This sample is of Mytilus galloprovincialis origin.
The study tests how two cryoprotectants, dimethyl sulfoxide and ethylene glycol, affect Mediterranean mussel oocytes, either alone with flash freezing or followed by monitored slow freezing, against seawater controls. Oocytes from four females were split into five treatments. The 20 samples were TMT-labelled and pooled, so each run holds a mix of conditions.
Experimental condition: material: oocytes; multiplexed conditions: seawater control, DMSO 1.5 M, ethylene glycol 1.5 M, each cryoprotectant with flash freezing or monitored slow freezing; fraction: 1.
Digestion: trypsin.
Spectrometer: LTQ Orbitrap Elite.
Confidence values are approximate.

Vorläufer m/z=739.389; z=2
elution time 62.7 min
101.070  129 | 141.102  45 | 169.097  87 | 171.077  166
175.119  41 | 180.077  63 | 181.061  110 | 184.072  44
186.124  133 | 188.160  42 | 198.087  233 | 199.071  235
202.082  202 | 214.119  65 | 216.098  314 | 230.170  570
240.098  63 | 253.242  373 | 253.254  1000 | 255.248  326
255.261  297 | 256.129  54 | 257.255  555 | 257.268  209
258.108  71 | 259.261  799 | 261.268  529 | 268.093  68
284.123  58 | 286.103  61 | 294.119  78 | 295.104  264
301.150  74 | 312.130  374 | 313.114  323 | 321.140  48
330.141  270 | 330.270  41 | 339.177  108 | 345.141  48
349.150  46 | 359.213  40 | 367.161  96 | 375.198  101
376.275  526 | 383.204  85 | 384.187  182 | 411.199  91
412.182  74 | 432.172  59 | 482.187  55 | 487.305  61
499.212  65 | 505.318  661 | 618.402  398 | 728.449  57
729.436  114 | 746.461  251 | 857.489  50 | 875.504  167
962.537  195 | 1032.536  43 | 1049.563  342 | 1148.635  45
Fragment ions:
y2+ 505.318
cleaved tag 230.170
y1+ 376.275
y3+ 618.402
b3-H2O+ 312.130
y7+ 1049.563
b3-NH3+ 313.114
b2+ 216.098
b3+ 330.141
y4+ 746.461
b2-NH3+ 199.071
b2-H2O+ 198.087
internal SN 202.082
y6+ 962.537
y5+ 875.504
internal NV-CO 186.124
a1+ 101.070
y4-NH3+ 729.436
b4-H2O+ 411.199
b4-NH3+ 412.182
internal SNV 301.150
internal EQ 258.108
internal NV 214.119
b5-NH3+ 499.212
internal EQ-H2O 240.098
y2-H2O+ 487.305
internal SSEQ 432.172
y4-H2O+ 728.449
y5-H2O+ 857.489
internal SEQ 345.141
y8+ 1148.635
internal SN-H2O 184.072
y7-NH3+ 1032.536
Likeliest peptide: QSNVSSEQIEK(tmt), near certain
Modified residues: a TMT 6/10/11-plex tag on K11 | Elemental formula: C58[13C]4H105N16[15N]O24 | Explained intensity: 51% | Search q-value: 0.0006 | Order not shown by the fragments: Q1-S2